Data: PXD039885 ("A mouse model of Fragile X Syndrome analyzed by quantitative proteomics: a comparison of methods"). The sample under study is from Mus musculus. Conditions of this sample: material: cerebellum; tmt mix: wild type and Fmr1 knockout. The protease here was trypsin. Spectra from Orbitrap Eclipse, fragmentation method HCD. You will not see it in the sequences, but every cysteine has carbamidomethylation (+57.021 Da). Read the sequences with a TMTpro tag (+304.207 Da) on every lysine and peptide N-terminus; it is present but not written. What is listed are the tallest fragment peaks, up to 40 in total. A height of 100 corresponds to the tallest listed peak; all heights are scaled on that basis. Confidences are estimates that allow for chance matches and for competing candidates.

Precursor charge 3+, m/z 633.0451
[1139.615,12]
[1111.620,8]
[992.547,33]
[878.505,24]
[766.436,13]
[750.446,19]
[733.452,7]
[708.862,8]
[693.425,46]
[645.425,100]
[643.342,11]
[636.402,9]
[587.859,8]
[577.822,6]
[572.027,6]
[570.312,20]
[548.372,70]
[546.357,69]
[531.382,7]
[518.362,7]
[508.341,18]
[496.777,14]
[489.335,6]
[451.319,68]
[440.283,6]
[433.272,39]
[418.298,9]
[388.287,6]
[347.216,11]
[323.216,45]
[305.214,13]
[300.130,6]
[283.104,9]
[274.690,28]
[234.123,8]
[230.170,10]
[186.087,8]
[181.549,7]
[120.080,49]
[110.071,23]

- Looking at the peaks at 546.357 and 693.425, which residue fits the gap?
  Gap: 147.068 | Match: phenylalanine (F) | Residue mass: 147.068

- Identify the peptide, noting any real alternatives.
  QIFGQNFIPPK
How sure: 99%
Next best: none found

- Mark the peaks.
    120.08 Imm-F
  186.09 internal GQ
  274.69 y2++
  300.13 internal GQN
  305.21 cleaved tag
  323.22 y3++
  433.27 b1
  451.32 y1
  518.36 a2
  546.36 b2
  548.37 y2
  645.43 y3
  693.43 b3
  750.45 b4
  878.51 b5
  992.55 b6
  1111.62 a7
  1139.62 b7